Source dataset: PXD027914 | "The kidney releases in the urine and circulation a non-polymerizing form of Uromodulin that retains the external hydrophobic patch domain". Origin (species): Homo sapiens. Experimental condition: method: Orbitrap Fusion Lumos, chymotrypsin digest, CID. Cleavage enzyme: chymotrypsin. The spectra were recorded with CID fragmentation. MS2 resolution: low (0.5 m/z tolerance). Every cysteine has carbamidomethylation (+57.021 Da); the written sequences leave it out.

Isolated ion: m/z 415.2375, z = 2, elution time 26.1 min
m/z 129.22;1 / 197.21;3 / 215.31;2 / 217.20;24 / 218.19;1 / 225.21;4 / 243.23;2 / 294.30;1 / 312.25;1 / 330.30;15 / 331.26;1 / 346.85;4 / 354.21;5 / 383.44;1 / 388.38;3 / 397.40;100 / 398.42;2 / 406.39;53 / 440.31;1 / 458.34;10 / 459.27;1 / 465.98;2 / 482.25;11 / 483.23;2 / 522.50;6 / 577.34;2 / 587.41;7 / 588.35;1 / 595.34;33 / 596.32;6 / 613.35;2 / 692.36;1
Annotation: 217.20 [y2]; 330.30 [y3]; 458.34 [y4]; 587.41 [y5]; 225.21 [b2-H2O]; 354.21 [b3-H2O]; 482.25 [b4-H2O]; 595.34 [b5-H2O]; 406.39 [precursor-H2O++]; 459.27 [y4 M+1]; 588.35 [y5 M+1]
Sequence: EIEKIPT [99%]
Formula: C37H64N8O13 | Precursor mass error: +1.4 ppm | Intensity explained: 54% | Organism: Homo sapiens | Precursor neutral mass: 828.460 Da | Cleavage: one end was not made by the enzyme